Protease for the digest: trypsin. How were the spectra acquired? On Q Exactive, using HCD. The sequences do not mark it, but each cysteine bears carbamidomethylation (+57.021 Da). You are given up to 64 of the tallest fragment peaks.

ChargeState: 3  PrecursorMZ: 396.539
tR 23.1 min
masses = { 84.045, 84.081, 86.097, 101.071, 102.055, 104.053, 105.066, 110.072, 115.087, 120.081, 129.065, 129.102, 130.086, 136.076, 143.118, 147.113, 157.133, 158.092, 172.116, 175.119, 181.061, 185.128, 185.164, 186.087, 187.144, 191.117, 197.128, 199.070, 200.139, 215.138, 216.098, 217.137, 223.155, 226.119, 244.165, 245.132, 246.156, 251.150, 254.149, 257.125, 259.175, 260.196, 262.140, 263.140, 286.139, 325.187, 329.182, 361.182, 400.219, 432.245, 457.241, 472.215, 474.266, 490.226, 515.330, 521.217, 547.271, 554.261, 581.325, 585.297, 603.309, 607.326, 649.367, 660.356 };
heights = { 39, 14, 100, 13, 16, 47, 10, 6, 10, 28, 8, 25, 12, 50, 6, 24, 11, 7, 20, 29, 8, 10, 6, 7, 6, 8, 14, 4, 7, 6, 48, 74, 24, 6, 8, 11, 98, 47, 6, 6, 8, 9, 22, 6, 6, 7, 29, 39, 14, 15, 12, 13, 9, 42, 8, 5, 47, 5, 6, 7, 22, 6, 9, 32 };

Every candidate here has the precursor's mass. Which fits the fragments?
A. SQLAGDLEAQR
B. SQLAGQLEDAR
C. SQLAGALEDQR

B, that is, SQLAGQLEDAR. Tally of matched b and y ions: 5 for A, 10 for B and 5 for C.

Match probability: 99%
Peak labels: immonium E-H2O = 84.045, immonium L/I = 86.097, immonium Q = 101.071, immonium E = 102.055, y1-NH3 = 158.092, y1 = 175.119, b2-NH3 = 199.070, b2 = 216.098, y2 = 246.156, internal-AGQ = 257.125, b3 = 329.182, y3 = 361.182, b4 = 400.219, b5 = 457.241, y4-H2O = 472.215, y4 = 490.226, b6 = 585.297, y5 = 603.309